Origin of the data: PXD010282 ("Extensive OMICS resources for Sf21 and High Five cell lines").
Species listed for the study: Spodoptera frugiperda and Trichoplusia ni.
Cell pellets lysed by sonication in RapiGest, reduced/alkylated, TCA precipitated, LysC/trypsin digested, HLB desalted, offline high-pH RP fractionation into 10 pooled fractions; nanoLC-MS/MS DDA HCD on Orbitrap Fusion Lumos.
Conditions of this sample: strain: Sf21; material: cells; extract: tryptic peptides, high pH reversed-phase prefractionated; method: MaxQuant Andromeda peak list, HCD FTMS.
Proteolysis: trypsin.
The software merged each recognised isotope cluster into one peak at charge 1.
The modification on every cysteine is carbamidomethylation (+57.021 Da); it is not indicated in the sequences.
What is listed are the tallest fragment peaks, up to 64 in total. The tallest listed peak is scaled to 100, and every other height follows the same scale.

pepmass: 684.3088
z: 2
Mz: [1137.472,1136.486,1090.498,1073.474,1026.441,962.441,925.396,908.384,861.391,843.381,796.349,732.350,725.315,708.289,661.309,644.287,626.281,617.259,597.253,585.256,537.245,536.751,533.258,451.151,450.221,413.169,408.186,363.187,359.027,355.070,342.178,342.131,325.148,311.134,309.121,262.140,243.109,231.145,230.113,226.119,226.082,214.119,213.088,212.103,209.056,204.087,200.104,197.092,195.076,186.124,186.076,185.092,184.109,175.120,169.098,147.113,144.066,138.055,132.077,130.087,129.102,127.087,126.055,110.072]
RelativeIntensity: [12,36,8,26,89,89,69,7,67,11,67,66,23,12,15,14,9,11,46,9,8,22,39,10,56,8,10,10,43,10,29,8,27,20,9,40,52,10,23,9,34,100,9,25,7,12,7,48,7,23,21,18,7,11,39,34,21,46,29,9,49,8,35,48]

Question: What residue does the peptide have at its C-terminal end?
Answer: The residue is lysine (K).

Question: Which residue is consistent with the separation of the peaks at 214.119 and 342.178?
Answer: Peak-to-peak difference 128.059; matches glutamine (Q), residue mass 128.059.

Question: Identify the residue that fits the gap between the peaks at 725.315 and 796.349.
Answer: The spacing comes out at 71.034. That corresponds to alanine (A), residue mass 71.037.

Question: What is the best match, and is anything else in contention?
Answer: VNQTEAQM[Oxidation]STDK
Posterior probability: 99%
Close rivals: none found

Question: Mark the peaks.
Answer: y(1)-H2O (129.102), y(1)-NH3 (130.087), y(1) (147.113), a(2) (186.124), b(2)-NH3 (197.092), internal-AQ (200.104), internal-QT-H2O (212.103), b(2) (214.119), internal-QT (230.113), internal-NQ (243.109), y(2) (262.140), b(3)-NH3 (325.148), b(3) (342.178), y(3) (363.187), y(4) (450.221), internal-M[Oxidation]STD (451.151), y(5)-CH4SO (533.258), y(5) (597.253), b(6)-NH3 (626.281), y(6)-NH3 (708.289), y(6) (725.315), y(7)-CH4SO (732.350), y(7) (796.349), y(8)-CH4SO (861.391), y(8) (925.396), y(9)-CH4SO (962.441), y(9) (1026.441), y(10)-CH4SO (1090.498), y(10)-H2O (1136.486), y(10)-NH3 (1137.472)